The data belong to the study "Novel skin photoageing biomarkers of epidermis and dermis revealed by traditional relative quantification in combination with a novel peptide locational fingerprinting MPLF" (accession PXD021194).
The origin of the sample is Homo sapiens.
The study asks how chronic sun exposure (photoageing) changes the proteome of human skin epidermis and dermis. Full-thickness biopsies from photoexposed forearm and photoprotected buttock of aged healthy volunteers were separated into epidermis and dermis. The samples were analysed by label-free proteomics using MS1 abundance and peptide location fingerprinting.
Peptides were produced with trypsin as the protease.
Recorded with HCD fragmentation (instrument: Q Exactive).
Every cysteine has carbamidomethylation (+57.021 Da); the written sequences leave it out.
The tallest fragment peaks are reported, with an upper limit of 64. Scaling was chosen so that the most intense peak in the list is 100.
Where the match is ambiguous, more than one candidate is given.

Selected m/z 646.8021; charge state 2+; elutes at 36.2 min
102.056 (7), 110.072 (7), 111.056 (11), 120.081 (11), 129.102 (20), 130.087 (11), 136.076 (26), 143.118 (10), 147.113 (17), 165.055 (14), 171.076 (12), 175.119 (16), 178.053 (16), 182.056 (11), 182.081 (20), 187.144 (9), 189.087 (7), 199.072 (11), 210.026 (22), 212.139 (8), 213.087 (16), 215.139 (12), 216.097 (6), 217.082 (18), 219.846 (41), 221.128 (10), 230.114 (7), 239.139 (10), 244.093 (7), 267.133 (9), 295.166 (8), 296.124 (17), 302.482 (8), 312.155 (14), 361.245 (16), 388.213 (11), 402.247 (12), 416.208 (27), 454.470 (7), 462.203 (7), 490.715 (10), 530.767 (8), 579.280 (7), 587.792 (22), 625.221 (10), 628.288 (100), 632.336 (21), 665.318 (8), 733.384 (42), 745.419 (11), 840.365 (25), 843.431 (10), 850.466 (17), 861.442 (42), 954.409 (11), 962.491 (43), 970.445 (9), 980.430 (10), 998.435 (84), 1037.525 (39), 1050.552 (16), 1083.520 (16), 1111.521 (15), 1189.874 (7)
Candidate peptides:
#1 RCVPDPDTGLY (prob. 99%)
PTMs: only the fixed ones; Molecular formula: C55H85N15O19S; Monoisotopic mass: 1291.5867 Da; Matched intensity: 35%; Bonds covered: 5 of 10; Protein match: Epiplakin (EPPK1, P58107); Taxon: Homo sapiens; Termini: one end was not made by the enzyme; Residues the ladder does not order: R1-V3, P4-D5, P6-D7, T8-G9
Ions assigned: Imm-Y (136.076); y(1) (182.081); y(2) (295.166); internal VPD (312.155); a(3) (388.213); b(3) (416.208); b(8)-H2O++ (462.203); b(9)-H2O++ (490.715); b(5) (628.288); y(6) (665.318); b(7) (840.365); a(9) (970.445); b(9)-H2O (980.430); b(9) (998.435); a(10) (1083.520); b(10) (1111.521)